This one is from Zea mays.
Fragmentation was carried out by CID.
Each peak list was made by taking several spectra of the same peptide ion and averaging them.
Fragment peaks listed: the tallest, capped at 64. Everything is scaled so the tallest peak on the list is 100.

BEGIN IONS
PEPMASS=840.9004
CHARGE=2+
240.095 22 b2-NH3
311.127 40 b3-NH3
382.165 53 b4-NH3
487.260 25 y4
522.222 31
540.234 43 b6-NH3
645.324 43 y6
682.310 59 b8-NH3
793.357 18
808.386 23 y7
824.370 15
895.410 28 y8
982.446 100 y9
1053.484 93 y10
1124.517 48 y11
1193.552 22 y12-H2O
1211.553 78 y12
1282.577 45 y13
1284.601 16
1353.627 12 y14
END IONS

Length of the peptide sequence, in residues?
Peptide length = 17 residues.

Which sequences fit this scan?
QQAAASAASSYGTSQPR [0.99]

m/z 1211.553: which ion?
The ion at m/z 1211.553 is y12, corresponding to the last 12 residues (SAASSYGTSQPR), charge 1+.

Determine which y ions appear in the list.
y4, y6, y7, y8, y9, y10, y11, y12, y13 and y14.

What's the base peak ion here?
You are looking at y9 at m/z 982.446, which corresponds to the last 9 residues (SSYGTSQPR), charge 1+.